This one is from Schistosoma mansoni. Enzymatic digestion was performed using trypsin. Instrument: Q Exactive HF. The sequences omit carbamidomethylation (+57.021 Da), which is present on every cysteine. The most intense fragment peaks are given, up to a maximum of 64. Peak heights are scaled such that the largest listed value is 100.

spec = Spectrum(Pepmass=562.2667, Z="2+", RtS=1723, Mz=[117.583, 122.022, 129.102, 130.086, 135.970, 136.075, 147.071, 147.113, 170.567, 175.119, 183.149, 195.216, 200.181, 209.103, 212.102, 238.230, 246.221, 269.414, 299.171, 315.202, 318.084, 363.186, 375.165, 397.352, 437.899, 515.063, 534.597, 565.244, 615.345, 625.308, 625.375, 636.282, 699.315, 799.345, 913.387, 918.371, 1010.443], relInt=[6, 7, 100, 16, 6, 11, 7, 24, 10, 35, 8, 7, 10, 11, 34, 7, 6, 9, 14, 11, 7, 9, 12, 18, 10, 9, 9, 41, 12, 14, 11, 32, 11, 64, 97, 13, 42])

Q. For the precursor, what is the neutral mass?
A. By the relation M = (m/z − 1.00728) × 2, M is 1122.519 Da.

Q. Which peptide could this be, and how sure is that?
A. {"LPNYASDSEK": "99%"}

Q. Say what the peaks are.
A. y1-H2O = 129.10, y8 = 913.39, y7 = 799.35, y9 = 1010.44, y5 = 565.24, int(PN) = 212.10, y6 = 636.28, y1 = 147.11, y1-NH3 = 130.09, int(PNY) = 375.17, immonium Y = 136.08, y3 = 363.19, a2 = 183.15